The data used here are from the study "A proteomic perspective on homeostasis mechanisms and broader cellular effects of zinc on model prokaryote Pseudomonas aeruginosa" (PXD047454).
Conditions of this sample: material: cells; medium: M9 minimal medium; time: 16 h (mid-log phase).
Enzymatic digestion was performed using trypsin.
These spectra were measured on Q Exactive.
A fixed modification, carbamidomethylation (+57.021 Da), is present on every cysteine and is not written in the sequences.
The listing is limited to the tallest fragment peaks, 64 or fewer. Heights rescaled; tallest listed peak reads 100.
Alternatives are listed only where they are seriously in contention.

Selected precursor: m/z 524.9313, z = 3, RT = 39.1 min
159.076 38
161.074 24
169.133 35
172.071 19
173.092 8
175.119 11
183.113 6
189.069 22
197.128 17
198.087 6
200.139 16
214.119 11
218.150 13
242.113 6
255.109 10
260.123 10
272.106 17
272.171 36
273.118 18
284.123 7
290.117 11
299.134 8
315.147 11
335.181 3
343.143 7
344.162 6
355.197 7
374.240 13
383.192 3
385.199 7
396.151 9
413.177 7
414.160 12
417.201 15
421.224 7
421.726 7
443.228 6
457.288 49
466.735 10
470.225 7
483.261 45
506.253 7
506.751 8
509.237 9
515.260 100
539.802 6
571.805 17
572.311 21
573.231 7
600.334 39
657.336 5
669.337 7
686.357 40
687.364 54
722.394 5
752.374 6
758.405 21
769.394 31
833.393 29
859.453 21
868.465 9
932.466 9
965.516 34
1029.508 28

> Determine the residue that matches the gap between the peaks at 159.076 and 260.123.
Gap: 101.047 | Match: threonine (T) | Residue mass: 101.048

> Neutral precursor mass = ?
The calculation (m/z − 1.00728) × 3 returns 1571.772 Da.

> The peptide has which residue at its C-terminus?
Arginine, symbol R.

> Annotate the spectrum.
175.119 [y1], 272.171 [y2], 457.288 [y4], 572.311 [y5], 686.357 [y6], 833.393 [y7], 417.201 [y7²⁺], 932.466 [y8], 466.735 [y8²⁺], 1029.508 [y9], 515.260 [y9²⁺], 571.805 [y10²⁺], 657.336 [y12²⁺], 159.076 [b2], 260.123 [b3], 669.337 [y6-NH3], 769.394 [y7-CH4SO], 385.199 [y7-CH4SO²⁺], 868.465 [y8-CH4SO], 965.516 [y9-CH4SO], 483.261 [y9-CH4SO²⁺], 506.253 [y9-H2O²⁺], 506.751 [y9-NH3²⁺], 539.802 [y10-CH4SO²⁺], 242.113 [b3-H2O], 299.134 [b4-H2O], 413.177 [b5-H2O], 414.160 [b5-NH3], 169.133 [internal-PV-CO], 172.071 [internal-GN], 197.128 [internal-PV], 255.109 [internal-TGN-H2O], 273.118 [internal-TGN], 344.162 [internal-PVM(ox)], 573.231 [internal-PVM(ox)ND]

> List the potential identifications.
{"TGTGNLPVM(ox)NDGKPR": 0.99}

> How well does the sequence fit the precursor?
That is an error of -0.3 ppm, since the calculated m/z is 524.9315.

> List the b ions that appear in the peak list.
b2 and b3.

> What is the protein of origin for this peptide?
Porin D (oprD, P32722), residues 103 to 117.

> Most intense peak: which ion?
That's y9²⁺ at m/z 515.260, in other words the last 9 residues (PVMNDGKPR), charge 2+.